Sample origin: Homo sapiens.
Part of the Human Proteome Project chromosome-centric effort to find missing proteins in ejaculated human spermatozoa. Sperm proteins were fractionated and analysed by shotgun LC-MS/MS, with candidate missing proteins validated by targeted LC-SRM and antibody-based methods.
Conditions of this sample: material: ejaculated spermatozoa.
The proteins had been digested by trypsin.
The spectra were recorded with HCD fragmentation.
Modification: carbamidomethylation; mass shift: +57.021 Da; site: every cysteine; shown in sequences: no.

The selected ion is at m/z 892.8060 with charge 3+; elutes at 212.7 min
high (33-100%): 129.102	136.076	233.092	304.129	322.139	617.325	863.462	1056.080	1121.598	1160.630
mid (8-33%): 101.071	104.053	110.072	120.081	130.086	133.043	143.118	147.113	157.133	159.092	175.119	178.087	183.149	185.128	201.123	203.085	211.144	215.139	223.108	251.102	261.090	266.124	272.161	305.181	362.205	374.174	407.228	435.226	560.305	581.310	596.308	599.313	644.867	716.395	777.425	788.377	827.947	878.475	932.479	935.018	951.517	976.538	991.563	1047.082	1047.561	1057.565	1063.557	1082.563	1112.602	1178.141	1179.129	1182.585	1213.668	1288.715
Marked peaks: 147.113 is y1; 305.181 is y3; 362.205 is y4; 560.305 is y6; 617.325 is y7; 716.395 is y8; 863.462 is y9; 976.538 is y10; 1160.630 is y12; 1288.715 is y13; 644.867 is y13(2+); 777.425 is y15(2+); 827.947 is y16(2+); 878.475 is y17(2+); 935.018 is y18(2+); 991.563 is y19(2+); 1056.080 is y20(2+); 1121.598 is y21(2+); 1178.141 is y22(2+); 1213.668 is y23(2+); 251.102 is b2; 322.139 is b3; 435.226 is b4; 129.102 is y1-H2O; 130.086 is y1-NH3; 599.313 is y7-H2O; 1047.082 is y20-H2O(2+); 1047.561 is y20-NH3(2+); 1112.602 is y21-H2O(2+); 233.092 is b2-H2O; 304.129 is b3-H2O; 223.108 is a2; 407.228 is a4; 157.133 is int. AL-CO; 185.128 is int. AL; 201.123 is int. SI; 215.139 is int. LT; 261.090 is int. ME; 266.124 is int. HQ; 272.161 is int. SAL; 374.174 is int. LME; 101.071 is immonium Q; 104.053 is immonium M; 110.072 is immonium H; 120.081 is immonium F; 136.076 is immonium Y
Top hit: YSALMELLTTHQKPSIFVGPTGTGK (very strong, 99%)
PTMs: none
Molecular formula: C121H194N30O36S
Monoisotopic mass: 2675.3993 Da
Precursor mass error: -1.2 ppm
Share of listed intensity explained: 86%
Bonds covered: 19 of 24
From protein: Dynein axonemal heavy chain 7 (DNAH7, Q8WXX0)
Position in protein: 1958-1982
Organism: Homo sapiens
Order taken from the database: Y1-S2, H11-Q12, P14-S15, P20-T21, T23-G24